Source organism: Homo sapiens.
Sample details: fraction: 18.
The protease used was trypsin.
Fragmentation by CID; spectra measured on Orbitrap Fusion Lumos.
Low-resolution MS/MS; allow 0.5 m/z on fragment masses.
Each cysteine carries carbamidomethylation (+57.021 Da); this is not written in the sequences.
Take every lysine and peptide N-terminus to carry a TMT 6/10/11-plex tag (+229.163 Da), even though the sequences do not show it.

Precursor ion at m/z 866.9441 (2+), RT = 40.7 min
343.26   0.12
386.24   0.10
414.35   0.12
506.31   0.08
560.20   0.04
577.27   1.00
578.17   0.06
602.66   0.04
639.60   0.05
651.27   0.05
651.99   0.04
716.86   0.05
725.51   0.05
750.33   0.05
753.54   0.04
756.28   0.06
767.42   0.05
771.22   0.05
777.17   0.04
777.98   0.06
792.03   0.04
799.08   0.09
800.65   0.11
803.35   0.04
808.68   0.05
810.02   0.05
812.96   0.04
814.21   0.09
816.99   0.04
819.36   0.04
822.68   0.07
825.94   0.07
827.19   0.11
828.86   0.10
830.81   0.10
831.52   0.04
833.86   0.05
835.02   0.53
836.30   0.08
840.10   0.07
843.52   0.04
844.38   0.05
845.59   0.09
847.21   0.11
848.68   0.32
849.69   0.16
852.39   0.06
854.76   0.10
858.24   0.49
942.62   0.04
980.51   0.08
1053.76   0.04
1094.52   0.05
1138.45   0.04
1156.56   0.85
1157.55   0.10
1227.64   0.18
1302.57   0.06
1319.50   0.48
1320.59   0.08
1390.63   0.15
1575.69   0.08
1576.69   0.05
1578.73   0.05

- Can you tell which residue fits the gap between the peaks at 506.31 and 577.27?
  That is a gap of 70.96, so it matches alanine (A) (residue mass 71.04).

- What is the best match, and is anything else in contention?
  1) LAPQNGGSSDAPAYR (prob. 0.99)

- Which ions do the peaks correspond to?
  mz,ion
577.27,y5
1156.56,b10
858.24,p-H2O^2
1319.50,y13
1227.64,b11
1390.63,y14
343.26,b1
414.35,b2
1157.55,b10+i
386.24,a2
1320.59,y13+i
980.51,y10
506.31,y4
578.17,y5+i
1302.57,y13-NH3
1094.52,y11
725.51,a5
753.54,b5
560.20,y5-NH3

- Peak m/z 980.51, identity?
  Peak m/z 980.51 -> y10: the last 10 residues (GGSSDAPAYR), charge 1+.